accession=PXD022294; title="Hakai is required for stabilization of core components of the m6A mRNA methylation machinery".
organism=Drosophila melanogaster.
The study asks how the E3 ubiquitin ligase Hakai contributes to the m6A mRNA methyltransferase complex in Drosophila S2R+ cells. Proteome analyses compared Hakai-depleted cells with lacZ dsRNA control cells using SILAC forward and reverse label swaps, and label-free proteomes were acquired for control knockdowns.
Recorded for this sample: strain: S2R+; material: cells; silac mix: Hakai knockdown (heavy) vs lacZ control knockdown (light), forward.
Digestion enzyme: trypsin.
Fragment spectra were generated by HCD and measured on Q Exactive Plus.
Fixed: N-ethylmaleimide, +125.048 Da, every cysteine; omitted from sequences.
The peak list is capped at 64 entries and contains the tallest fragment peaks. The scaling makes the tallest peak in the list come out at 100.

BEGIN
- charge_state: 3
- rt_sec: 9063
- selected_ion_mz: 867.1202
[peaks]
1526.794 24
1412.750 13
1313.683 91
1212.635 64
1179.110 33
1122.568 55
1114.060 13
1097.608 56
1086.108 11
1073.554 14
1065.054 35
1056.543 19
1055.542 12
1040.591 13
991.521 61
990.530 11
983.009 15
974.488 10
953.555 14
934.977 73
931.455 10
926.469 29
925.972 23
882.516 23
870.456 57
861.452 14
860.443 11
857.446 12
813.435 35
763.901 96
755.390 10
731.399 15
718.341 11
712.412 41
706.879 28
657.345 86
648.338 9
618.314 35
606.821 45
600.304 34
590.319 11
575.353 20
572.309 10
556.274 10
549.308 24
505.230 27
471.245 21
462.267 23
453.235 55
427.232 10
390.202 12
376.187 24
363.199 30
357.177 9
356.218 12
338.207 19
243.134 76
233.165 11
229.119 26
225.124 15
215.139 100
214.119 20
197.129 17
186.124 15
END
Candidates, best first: {"EILDFLENVNVTN(deam)GSAGIHLVTSR": 0.99}
Chemical formula: C113H183N31O39
Precursor error: +3.8 ppm
Matched intensity: 93%
Bond coverage: 19 of 23
Protein's organism: Drosophila melanogaster
Order not shown by the fragments: E1-I2, G17-I18, T22-R24
Annotated peaks: 363.199 y3 | 462.267 y4 | 575.353 y5 | 712.412 y6 | 882.516 y8 | 953.555 y9 | 1040.591 y10 | 1097.608 y11 | 549.308 y11++ | 1212.635 y12 | 606.821 y12++ | 1313.683 y13 | 657.345 y13++ | 1412.750 y14 | 706.879 y14++ | 1526.794 y15 | 763.901 y15++ | 813.435 y16++ | 870.456 y17++ | 934.977 y18++ | 991.521 y19++ | 1065.054 y20++ | 1122.568 y21++ | 1179.110 y22++ | 243.134 b2 | 356.218 b3 | 471.245 b4 | 618.314 b5 | 731.399 b6 | 860.443 b7 | 974.488 b8 | 1073.554 b9 | 648.338 y13-H2O++ | 755.390 y15-NH3++ | 925.972 y18-H2O++ | 926.469 y18-NH3++ | 983.009 y19-NH3++ | 1114.060 y21-NH3++ | 225.124 b2-H2O | 338.207 b3-H2O | 453.235 b4-H2O | 600.304 b5-H2O | 1055.542 b9-H2O | 215.139 a2 | 590.319 a5 | 186.124 NV-CO internal | 214.119 NV internal | 229.119 LD internal | 357.177 LEN internal | 376.187 LDF internal | 390.202 FLE internal | 427.232 NVNV internal | 505.230 DFLE internal